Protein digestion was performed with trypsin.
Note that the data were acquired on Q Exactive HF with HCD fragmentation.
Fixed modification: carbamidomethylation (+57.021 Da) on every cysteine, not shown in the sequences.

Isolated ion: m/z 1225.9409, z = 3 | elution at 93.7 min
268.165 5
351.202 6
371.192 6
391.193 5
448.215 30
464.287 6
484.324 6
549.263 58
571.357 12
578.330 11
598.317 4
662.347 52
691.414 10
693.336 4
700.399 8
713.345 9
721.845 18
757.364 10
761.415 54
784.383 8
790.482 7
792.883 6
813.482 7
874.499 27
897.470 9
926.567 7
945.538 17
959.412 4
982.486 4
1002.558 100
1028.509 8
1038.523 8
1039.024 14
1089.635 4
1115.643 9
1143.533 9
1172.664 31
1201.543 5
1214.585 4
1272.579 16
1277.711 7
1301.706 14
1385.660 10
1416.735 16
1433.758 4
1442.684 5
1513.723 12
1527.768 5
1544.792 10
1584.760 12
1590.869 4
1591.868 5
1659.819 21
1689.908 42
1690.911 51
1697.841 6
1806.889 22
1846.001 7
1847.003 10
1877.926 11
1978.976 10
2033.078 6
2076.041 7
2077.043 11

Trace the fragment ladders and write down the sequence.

The neutral mass calculated from the precursor m/z 1225.9409 and charge 3+ is 3674.801 Da.

y ladder, read from the C-terminal end, beginning with water plus a proton (19.018):
y 391.193: +372.175 = possibly W + W
y 448.215: +57.022 = G
y 549.263: +101.048 = T
y 662.347: +113.084 = L/I
y 761.415: +99.068 = V
y 874.499: +113.084 = L/I
y 945.538: +71.039 = A
y 1002.558: +57.020 = G
y 1115.643: +113.085 = L/I
y 1172.664: +57.021 = G
y 1301.706: +129.042 = E
y 1416.735: +115.029 = D
y 1544.792: +128.057 = Q
y 1659.819: +115.027 = D
y 1806.889: +147.070 = F
y 1877.926: +71.037 = A
y 1978.976: +101.050 = T
Delta (MH+ - last y): 1696.83 = an open gap

We read the b series from the N-terminus, starting from a proton (1.007):
b 371.192: +370.185 = an open gap
b 598.317: +227.125 = a gap that fits A + R, or L/I + N, or Q + V (order open)
b 713.345: +115.028 = D
b 784.383: +71.038 = A
b 897.470: +113.087 = L/I
b 1028.509: +131.039 = M
b 1143.533: +115.024 = D
b 1272.579: +129.046 = E
b 1385.660: +113.081 = L/I
b 1442.684: +57.024 = G
b 1513.723: +71.039 = A
b 1584.760: +71.037 = A
b 1697.841: +113.081 = L/I

These singly charged ions give only part of the sequence: [370.185 Da][227.125 Da]DALMDELGAALTAFDQDEGLGALVLTG[372.175 Da]. Read L as L or I.

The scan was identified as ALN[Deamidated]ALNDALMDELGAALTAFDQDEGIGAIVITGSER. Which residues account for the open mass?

Gap 370.185 -> ALN[Deamidated]A (370.185)
Gap 227.125 -> LN (227.127)
Gap 372.175 -> SER (372.176)
Calculated mass 3674.799 Da; observed 3674.801 Da.

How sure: 0.90
Peaks accounted for:
391.193: y_3+
448.215: y_4+
549.263: y_5+
662.347: y_6+
761.415: y_7+
874.499: y_8+
945.538: y_9+
1002.558: y_10+
1115.643: y_11+
1172.664: y_12+
1301.706: y_13+
1416.735: y_14+
1544.792: y_15+
1659.819: y_16+
1806.889: y_17+
1877.926: y_18+
1978.976: y_19+
371.192: b_4+
598.317: b_6+
713.345: b_7+
784.383: b_8+
897.470: b_9+
1028.509: b_10+
1143.533: b_11+
1272.579: b_12+
1385.660: b_13+
1442.684: b_14+
1513.723: b_15+
1584.760: b_16+
1697.841: b_17+
1527.768: y_15-NH3+